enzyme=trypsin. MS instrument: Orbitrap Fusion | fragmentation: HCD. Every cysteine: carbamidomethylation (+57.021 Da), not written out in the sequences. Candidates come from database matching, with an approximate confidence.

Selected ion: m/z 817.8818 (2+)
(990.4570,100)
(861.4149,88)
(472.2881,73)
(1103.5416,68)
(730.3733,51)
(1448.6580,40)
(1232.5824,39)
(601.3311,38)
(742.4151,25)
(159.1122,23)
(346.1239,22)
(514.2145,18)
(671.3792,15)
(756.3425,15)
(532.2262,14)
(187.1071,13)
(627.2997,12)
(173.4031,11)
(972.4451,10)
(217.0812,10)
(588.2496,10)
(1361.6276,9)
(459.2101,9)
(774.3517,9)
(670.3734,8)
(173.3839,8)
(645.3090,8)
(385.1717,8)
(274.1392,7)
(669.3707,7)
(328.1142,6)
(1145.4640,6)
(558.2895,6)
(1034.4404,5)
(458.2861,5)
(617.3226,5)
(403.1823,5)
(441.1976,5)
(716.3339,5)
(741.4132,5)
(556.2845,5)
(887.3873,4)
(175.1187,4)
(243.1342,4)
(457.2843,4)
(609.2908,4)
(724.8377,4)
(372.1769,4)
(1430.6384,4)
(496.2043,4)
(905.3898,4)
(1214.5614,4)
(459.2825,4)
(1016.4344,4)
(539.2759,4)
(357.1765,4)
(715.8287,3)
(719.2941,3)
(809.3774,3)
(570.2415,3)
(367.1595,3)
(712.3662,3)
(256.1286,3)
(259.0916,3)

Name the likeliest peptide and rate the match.
SVSEELEMEEPSLR
Probability correct: 0.99

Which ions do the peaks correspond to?
a2 159.1122; y1 175.1187; b2 187.1071; int SE 217.0812; int EL 243.1342; b3-H2O 256.1286; int EE 259.0916; b3 274.1392; int SEE-H2O 328.1142; int SEE 346.1239; int EEL 372.1769; b4-H2O 385.1717; b4 403.1823; int SEEL 459.2101; y4 472.2881; b5-H2O 514.2145; b5 532.2262; y5 601.3311; b6-H2O 627.2997; b6 645.3090; y6-H2O 712.3662; y12-H2O^2 715.8287; y12-H2O^2 M+1 716.3339; y12^2 724.8377; y6 730.3733; b7-H2O 756.3425; b7 774.3517; precursor-NH3^2 809.3774; y7 861.4149; b8-H2O 887.3873; b8 905.3898; y8-H2O 972.4451; y8 990.4570; b9 1034.4404; y9 1103.5416; b10-H2O 1145.4640; y10 1232.5824; y11 1361.6276; y12-H2O 1430.6384; y12 1448.6580